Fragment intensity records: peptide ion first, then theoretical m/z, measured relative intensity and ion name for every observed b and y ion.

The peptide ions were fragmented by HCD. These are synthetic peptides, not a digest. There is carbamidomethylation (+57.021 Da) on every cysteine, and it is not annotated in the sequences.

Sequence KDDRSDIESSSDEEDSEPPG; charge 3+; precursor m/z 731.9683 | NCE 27
173.092	32	y2+
244.129	1	b2+
270.145	100	y3+
480.225	1	b8++
668.287	6	b12++
717.316	3	b6+
732.808	6	b13++
797.329	7	b14++
830.400	2	b7+
854.843	13	b15++
898.359	8	b16++
959.443	4	b8+
962.880	51	b17++
1011.406	7	b18++
1335.566	3	b12+

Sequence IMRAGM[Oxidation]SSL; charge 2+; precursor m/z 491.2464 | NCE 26
132.102	53	y1+
219.134	66	y2+
245.132	15	b2+
306.166	14	y3+
338.667	38	b6++
382.183	27	b7++
401.233	34	b3+
425.699	38	b8++
434.704	8	y8++
453.201	3	y4+
472.270	9	b4+
510.223	3	y5+
529.292	11	b5+
581.260	8	y6+
676.327	91	b6+
737.361	69	y7+
763.359	81	b7+
850.391	100	b8+
868.402	65	y8+

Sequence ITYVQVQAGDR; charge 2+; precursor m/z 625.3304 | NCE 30
175.119	6	y1+
215.139	25	b2+
273.635	2	y5++
347.167	9	y3+
378.202	21	b3+
387.199	4	y7++
418.204	22	y4+
436.733	6	y8++
477.271	7	b4+
518.265	7	y9++
546.263	35	y5+
605.329	6	b5+
645.331	54	y6+
704.398	3	b6+
773.390	100	y7+
872.458	54	y8+
1035.522	59	y9+
1136.569	16	y10+

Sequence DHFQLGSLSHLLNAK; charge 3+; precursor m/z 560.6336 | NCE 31
147.113	13	y1+
218.150	13	y2+
253.093	100	b2+
332.193	12	y3+
348.214	25	y6++
391.730	17	y7++
393.182	2	b7++
400.162	26	b3+
445.277	22	y4+
448.272	5	y8++
491.788	3	y9++
520.298	11	y10++
528.220	21	b4+
558.361	31	y5+
561.770	13	b10++
576.840	13	y11++
618.312	13	b11++
640.870	9	y12++
674.854	6	b12++
695.420	20	y6+
698.326	7	b6+
714.404	29	y13++
731.875	9	b13++
782.452	30	y7+
785.358	13	b7+
895.536	6	y8+
898.442	2	b8+
982.568	6	y9+
985.474	7	b9+
1039.589	19	y10+
1152.674	15	y11+

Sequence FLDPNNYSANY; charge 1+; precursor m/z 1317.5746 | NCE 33
261.160	18	b2+
296.124	21	y2+
367.161	8	y3+
376.187	62	b3+
454.193	13	y4+
617.257	10	y5+
701.325	51	b6+
731.299	10	y6+
864.389	100	b7+
942.395	82	y8+
951.421	27	b8+
1022.458	17	b9+
1057.422	6	y9+

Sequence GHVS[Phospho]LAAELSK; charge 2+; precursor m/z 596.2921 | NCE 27
147.113	11	y1+
195.088	47	b2+
234.145	16	y2+
294.156	17	b3+
347.229	9	y3+
476.271	14	y4+
547.309	100	y5+
567.781	14	y10++
618.346	16	y6+
645.276	4	b6+
716.313	3	b7+
731.430	9	y7+
845.355	12	b8+
898.428	16	y8+
958.439	3	b9+
997.497	12	y9+

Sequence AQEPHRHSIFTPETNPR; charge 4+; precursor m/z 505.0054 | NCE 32
136.589	2	y2++
175.119	15	y1+
193.611	1	y3++
200.103	19	b2+
244.135	3	y4++
272.172	55	y2+
329.146	10	b3+
352.849	1	b9+++
357.182	36	y6++
386.215	28	y3+
401.872	2	b10+++
428.712	8	b7++
435.555	4	b11+++
467.906	1	b12+++
472.228	43	b8++
487.262	100	y4+
528.770	37	b9++
531.274	2	y13+++
563.257	2	b5+
563.625	1	y14+++
582.617	4	b15+++
602.305	57	b10++
616.305	30	y5+
652.828	40	b11++
701.355	2	b12++
713.358	32	y6+
719.358	4	b6+
765.876	8	b13++
796.408	1	y13++
856.417	3	b7+
943.449	2	b8+
1056.533	2	b9+
1203.602	1	b10+
1304.649	1	b11+

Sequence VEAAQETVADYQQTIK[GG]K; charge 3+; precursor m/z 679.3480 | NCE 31
147.113	21	y1+
229.118	100	b2+
300.155	40	b3+
371.193	10	b4+
389.251	62	y2+
499.251	10	b5+
502.335	24	y3+
511.785	5	y7++
569.299	4	y8++
603.382	52	y4+
604.817	8	y9++
628.294	11	b6+
654.351	5	y10++
704.875	6	y11++
729.341	14	b7+
731.441	42	y5+
769.396	4	y12++
828.410	9	b8+
833.426	6	y13++
859.500	27	y6+
868.944	7	y14++
899.447	3	b9+
904.463	12	y15++
968.984	4	y16++
1014.474	14	b10+
1022.563	24	y7+
1137.590	36	y8+
1208.627	56	y9+
1307.695	14	y10+
1408.743	13	y11+
1537.786	7	y12+

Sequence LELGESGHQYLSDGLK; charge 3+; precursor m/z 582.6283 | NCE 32
147.113	13	y1+
243.134	53	b2+
260.197	2	y2+
317.218	23	y3+
432.245	4	y4+
519.277	11	y5+
530.775	11	y9++
559.285	7	y10++
602.801	23	y11++
632.361	7	y6+
667.323	7	y12++
695.833	69	y13++
752.376	100	y14++
795.425	17	y7+
816.897	19	y15++
923.483	14	y8+
1060.542	5	y9+
1117.564	7	y10+
1204.596	7	y11+
1390.660	2	y13+

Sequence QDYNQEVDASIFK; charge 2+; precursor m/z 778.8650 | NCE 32
147.113	36	y1+
244.093	62	b2+
294.181	100	y2+
407.156	29	b3+
407.265	20	y3+
494.297	37	y4+
521.199	17	b4+
565.334	55	y5+
649.258	4	b5+
680.361	83	y6+
779.430	79	y7+
877.369	2	b7+
908.472	72	y8+
992.396	2	b8+
1036.531	28	y9+
1063.433	2	b9+
1150.574	34	y10+
1313.637	24	y11+
1428.664	10	y12+

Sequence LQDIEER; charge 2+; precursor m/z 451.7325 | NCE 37
175.119	46	y1+
242.150	13	b2+
273.648	1	y4++
304.162	62	y2+
357.177	8	b3+
433.204	27	y3+
546.288	60	y4+
661.315	100	y5+
789.374	27	y6+

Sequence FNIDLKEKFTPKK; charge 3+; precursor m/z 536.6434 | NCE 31
147.113	88	y1+
262.119	75	b2+
275.208	16	y2+
372.261	36	y3+
374.739	7	y6++
375.203	4	b3+
439.261	4	y7++
473.308	12	y4+
490.230	6	b4+
494.777	5	b8++
503.308	12	y8++
559.850	41	y9++
568.311	5	b9++
617.364	77	y10++
620.377	16	y5+
667.361	7	b11++
673.906	100	y11++
730.927	83	y12++
877.514	15	y7+
1005.609	6	y8+